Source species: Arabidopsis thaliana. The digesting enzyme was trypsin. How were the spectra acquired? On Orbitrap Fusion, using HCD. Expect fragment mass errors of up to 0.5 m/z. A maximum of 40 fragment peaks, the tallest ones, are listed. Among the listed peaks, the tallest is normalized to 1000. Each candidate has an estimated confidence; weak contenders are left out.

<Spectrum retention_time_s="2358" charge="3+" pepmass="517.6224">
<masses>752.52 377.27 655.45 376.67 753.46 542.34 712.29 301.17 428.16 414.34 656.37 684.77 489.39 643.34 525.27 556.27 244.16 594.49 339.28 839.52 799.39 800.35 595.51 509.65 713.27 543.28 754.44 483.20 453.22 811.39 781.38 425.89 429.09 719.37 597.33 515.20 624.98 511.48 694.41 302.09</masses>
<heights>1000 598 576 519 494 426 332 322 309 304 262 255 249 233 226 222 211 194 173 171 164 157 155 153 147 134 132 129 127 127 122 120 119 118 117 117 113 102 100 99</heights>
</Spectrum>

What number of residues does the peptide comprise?
Peptide length = 16 residues.

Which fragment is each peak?
244.16 (y2 +PK) | 301.17 (y3 +G) | 414.34 (y4 +L) | 542.34 (y5 +Q) | 655.45 (y6 +L) | 752.52 (y7 +P) | 376.67 (y7++) | 839.52 (y8 +S) | 453.22 (b5) | 597.33 (b7 +SG) | 712.29 (b8 +D) | 799.39 (b9 +S) | 525.27 (y5-NH3) | 624.98 (y13-H2O++) | 781.38 (b9-H2O) | 543.28 (y5 13C) | 656.37 (y6 13C) | 713.27 (b8 13C) | 753.46 (y7 13C)

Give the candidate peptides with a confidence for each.
- GVKPASGDSPLQLGPK, probability 99%

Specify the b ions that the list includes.
b5, b7, b8 and b9.